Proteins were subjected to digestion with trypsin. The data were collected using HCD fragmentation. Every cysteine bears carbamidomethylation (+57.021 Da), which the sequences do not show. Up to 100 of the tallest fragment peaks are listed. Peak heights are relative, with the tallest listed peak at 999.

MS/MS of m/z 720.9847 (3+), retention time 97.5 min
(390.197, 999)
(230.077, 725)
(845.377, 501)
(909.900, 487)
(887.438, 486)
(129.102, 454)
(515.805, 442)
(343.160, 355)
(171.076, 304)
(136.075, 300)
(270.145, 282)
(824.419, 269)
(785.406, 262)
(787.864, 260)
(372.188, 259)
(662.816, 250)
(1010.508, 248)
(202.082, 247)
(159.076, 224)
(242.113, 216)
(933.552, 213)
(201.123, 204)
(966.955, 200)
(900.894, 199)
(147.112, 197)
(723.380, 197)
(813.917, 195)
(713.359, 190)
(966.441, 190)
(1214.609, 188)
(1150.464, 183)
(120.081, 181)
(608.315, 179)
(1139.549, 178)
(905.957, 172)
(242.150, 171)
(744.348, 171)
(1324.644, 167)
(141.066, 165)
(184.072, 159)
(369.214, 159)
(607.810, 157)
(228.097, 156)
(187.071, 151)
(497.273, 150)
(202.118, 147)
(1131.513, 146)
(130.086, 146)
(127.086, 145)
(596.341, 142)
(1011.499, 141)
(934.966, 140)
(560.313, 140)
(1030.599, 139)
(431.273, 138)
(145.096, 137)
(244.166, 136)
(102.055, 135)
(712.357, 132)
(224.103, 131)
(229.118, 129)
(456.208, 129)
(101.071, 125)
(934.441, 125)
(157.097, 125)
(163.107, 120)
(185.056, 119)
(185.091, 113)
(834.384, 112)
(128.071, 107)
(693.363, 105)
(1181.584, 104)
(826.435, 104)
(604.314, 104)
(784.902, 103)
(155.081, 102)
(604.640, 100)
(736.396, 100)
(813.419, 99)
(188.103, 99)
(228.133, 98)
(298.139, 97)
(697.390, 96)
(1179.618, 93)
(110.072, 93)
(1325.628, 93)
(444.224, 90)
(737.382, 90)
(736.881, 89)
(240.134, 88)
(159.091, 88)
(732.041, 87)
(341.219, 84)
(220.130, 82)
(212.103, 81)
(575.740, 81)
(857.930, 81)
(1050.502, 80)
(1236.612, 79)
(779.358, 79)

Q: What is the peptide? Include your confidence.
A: NDLEDSYGQEWTYEQRK, probability 99%

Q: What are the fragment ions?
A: 101.07 (Imm-Q); 102.06 (Imm-E); 129.10 (y1-H2O); 130.09 (y1-NH3); 136.08 (Imm-Y); 147.11 (y1); 159.09 (Imm-W); 202.08 (a2); 230.08 (b2); 343.16 (b3); 431.27 (y3); 560.31 (y4); 662.82 (y10²⁺); 723.38 (y5); 744.35 (y11²⁺); 779.36 (y12-NH3²⁺); 787.86 (y12²⁺); 824.42 (y6); 845.38 (y13²⁺); 900.89 (y14-H2O²⁺); 909.90 (y14²⁺); 966.44 (y15²⁺); 1010.51 (y7); 1139.55 (y8)

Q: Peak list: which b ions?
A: b2 and b3.

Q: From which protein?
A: Sodium/potassium-transporting ATPase subunit alpha-2 (ATP1A2, P50993), residues 893 to 909.